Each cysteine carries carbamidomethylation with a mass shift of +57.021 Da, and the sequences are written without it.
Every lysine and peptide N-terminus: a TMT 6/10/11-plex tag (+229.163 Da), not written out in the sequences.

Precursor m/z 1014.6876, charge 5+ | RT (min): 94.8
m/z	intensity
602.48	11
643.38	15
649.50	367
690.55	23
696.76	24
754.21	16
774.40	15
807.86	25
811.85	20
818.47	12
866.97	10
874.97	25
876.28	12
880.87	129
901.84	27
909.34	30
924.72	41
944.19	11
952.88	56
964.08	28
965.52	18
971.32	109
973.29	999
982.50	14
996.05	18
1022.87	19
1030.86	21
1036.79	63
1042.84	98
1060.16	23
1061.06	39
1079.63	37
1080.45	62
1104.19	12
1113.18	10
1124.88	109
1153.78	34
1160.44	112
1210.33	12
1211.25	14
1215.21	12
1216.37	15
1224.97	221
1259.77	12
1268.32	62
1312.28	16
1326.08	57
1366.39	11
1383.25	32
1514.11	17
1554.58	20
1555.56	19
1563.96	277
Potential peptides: {"AVSDWIDEQEKGSSEQAESDNM(ox)DVPPEDDSKEGAGEQK": 0.98}
Molecular formula: C200[13C]16H338N50[15N]4O83S | Monoisotopic mass: 5068.4027 Da | Error: -0.2 ppm | Intensity explained: 48% | Backbone bonds with an ion: 8 of 37 | Protein: Interleukin enhancer-binding factor 3 (ILF3, Q12906) | Organism: Homo sapiens
Labelled peaks: 690.55 = y4, 924.72 = y13++, 973.29 = y14++, 1153.78 = y17++, 874.97 = y20+++, 880.87 = b11++, 1124.88 = b16++, 1160.44 = b17++, 1224.97 = b18++

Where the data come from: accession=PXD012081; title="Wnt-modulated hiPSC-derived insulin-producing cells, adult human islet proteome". The sample was obtained from Homo sapiens. The study tests whether modulating Wnt signalling (WNT3A, WNT4, WNT5A, WNT5B, WNT5A plus WNT5B, or the tankyrase inhibitor G007-LK) helps hiPSC-derived stage 7 insulin-producing cells mature toward adult human islets. Cells from three hiPSC lines at stages S6, S7 day 7, S7 day 14 and Wnt-modulated S7 cells, together with pooled adult human islets, were compared by TMT 11-plex global proteomics. Each LC-MS run is one basic-pH fraction of a multiplexed pool, so each run holds all conditions. Sample conditions: run type: fraction series; material: hiPSC-derived pancreatic endocrine cells and adult pancreatic islets (mixed in TMT pool); extract: basic pH reversed-phase peptide fraction. Protein digestion was performed with trypsin. These are CID spectra acquired on Orbitrap Fusion. Low-resolution MS/MS; allow 0.5 m/z on fragment masses.